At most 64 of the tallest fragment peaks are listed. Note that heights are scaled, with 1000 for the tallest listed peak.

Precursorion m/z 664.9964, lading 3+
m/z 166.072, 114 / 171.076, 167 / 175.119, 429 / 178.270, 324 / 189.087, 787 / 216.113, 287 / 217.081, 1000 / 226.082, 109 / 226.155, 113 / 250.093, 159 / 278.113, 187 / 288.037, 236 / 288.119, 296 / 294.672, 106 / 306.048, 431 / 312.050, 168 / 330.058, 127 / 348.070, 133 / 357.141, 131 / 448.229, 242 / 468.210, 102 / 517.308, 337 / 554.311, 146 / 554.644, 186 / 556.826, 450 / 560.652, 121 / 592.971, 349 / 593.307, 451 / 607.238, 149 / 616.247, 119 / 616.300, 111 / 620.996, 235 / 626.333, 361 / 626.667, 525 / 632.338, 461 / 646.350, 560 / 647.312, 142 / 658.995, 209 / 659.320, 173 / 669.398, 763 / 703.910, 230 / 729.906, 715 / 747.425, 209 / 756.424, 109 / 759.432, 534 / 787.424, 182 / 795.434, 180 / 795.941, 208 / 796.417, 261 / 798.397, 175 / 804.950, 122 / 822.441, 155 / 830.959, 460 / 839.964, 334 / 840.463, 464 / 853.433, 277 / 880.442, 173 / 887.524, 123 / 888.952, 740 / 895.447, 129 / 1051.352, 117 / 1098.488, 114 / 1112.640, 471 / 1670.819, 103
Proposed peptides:
#1 SEANSS(+79.97)PKPQKLEVKDR, probability 0.98
Monoisotopic mass: 1991.9677 Da; Precursor error: -0.2 ppm; Share of listed intensity explained: 55%; Precursor neutral mass: 1991.967 Da
Assigned peaks: 175.119 [y1]; 189.087 [a2]; 217.081 [b2]; 226.155 [int PK]; 288.119 [b3]; 517.308 [y4]; 556.826 [y9^2]; 592.971 [y15^3]; 593.307 [y15^3 M+1]; 632.338 [precursor-H3PO4^3]; 646.350 [y5]; 658.995 [precursor-H2O^3]; 659.320 [precursor-NH3^3]; 669.398 [y11^2]; 703.910 [y12-H3PO4^2]; 747.425 [y13-H3PO4^2]; 759.432 [y6]; 796.417 [y13^2]; 839.964 [y15-H3PO4^2]; 840.463 [y15-H3PO4^2 M+1]; 853.433 [y14^2]; 887.524 [y7]; 888.952 [y15^2]; 1112.640 [y9]

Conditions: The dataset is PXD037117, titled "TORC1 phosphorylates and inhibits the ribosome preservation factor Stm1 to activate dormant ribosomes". The study covers Saccharomyces cerevisiae and Homo sapiens. Sample conditions: extract: phosphopeptides (Fe(III)-IMAC enrichment). Data were collected on Orbitrap Fusion Lumos.